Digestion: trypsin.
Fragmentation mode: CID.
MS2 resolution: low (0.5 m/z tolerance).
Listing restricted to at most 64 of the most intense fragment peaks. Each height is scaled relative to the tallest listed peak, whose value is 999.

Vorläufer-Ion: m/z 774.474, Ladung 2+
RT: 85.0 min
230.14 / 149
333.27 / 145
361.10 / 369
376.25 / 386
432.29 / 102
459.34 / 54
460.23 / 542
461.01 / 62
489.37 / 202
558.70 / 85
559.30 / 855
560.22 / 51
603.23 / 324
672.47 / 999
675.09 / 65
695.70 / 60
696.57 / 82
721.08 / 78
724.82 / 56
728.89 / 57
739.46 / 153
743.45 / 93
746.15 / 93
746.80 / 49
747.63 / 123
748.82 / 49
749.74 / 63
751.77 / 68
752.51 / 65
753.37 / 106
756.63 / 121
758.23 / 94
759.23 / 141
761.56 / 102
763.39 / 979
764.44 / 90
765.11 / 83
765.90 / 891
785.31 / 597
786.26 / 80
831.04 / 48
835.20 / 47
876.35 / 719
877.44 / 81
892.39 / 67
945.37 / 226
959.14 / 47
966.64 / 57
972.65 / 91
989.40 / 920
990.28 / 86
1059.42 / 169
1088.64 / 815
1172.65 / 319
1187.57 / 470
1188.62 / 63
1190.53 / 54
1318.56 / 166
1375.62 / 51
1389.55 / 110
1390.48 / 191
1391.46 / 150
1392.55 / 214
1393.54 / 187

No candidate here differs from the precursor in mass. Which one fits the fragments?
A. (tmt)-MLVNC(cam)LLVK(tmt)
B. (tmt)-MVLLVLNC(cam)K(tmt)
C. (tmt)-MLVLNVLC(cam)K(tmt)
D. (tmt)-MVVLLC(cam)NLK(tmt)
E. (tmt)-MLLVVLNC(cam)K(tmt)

Choice D, (tmt)-MVVLLC(cam)NLK(tmt). Looking at matched b and y ions, we get 4 for A, 8 for B, 5 for C, 16 for D and 6 for E.

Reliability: 0.99
Assigned peaks: 333.27 is a1, 361.10 is b1, 376.25 is y1, 432.29 is a2, 460.23 is b2, 489.37 is y2, 559.30 is b3, 560.22 is b3 M+1, 603.23 is y3, 672.47 is b4, 763.39 is y4, 764.44 is y4 M+1, 785.31 is b5, 786.26 is b5 M+1, 876.35 is y5, 877.44 is y5 M+1, 945.37 is b6, 972.65 is y6-NH3, 989.40 is y6, 990.28 is y6 M+1, 1059.42 is b7, 1088.64 is y7, 1172.65 is b8, 1187.57 is y8, 1188.62 is y8 M+1